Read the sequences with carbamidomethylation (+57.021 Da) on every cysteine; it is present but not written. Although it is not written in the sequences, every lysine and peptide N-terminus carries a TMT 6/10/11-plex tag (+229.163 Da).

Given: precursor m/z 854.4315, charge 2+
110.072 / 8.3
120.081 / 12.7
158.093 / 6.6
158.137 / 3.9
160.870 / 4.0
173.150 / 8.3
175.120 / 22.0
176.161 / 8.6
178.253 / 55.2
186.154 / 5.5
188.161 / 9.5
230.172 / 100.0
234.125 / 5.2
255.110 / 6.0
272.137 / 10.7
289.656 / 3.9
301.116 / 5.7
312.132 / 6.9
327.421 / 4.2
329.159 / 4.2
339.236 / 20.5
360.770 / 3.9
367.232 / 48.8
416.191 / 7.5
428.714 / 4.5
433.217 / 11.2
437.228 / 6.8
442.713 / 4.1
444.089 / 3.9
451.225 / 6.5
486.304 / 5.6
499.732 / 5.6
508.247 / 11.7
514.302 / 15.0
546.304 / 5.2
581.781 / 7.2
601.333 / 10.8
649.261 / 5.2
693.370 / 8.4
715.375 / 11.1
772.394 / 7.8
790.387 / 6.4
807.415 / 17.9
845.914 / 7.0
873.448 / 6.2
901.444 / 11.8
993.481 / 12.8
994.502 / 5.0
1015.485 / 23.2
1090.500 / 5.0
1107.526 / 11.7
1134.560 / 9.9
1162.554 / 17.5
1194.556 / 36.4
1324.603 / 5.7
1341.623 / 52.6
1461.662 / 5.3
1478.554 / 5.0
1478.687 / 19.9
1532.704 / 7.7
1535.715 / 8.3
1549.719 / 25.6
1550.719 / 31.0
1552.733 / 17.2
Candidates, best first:
1. HFSNGENFISGNR	very strong
Modified residues: only the fixed ones | Formula: C71[13C]4H111N22[15N]O23 | Calculated mass: 1706.8328 Da | Explained intensity: 68% | Bonds covered: 10 of 12 | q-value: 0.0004 | From protein: CoA-substrate-specific enzyme activase (Dhaf_2933, B8FYN3) | Measured neutral mass: 1706.848 Da | Residues whose order the peaks leave open: S10-N12
Explained peaks: 110.07 -> imm. H | 120.08 -> imm. F | 158.09 -> y(1)-NH3+ | 175.12 -> y(1)+ | 230.17 -> cleaved tag | 272.14 -> y(2)-NH3+ | 301.12 -> NGE internal | 329.16 -> y(3)-NH3+ | 339.24 -> a(1)+ | 367.23 -> b(1)+ | 416.19 -> y(4)-NH3+ | 433.22 -> y(4)+ | 442.71 -> b(6)-NH3++ | 451.23 -> b(6)++ | 486.30 -> a(2)+ | 499.73 -> b(7)-NH3++ | 508.25 -> b(7)++ | 514.30 -> b(2)+ | 546.30 -> y(5)+ | 581.78 -> b(8)++ | 601.33 -> b(3)+ | 693.37 -> y(6)+ | 715.38 -> b(4)+ | 772.39 -> b(5)+ | 790.39 -> y(7)-NH3+ | 807.42 -> y(7)+ | 845.91 -> prec-NH3++ | 873.45 -> a(6)+ | 901.44 -> b(6)+ | 993.48 -> y(9)+ | 1015.49 -> b(7)+ | 1090.50 -> y(10)-NH3+ | 1107.53 -> y(10)+ | 1134.56 -> a(8)+ | 1162.55 -> b(8)+ | 1194.56 -> y(11)+ | 1324.60 -> y(12)-NH3+ | 1341.62 -> y(12)+

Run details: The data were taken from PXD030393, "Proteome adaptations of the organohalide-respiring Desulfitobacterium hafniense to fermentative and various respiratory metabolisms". The sample originates from Desulfitobacterium hafniense DCB-2. Sample conditions: strain: DCB-2; material: cells; extract: OFF-Gel peptide fraction; fraction: 09. The proteins had been digested by trypsin. Spectra from Orbitrap Fusion Lumos, fragmentation method HCD.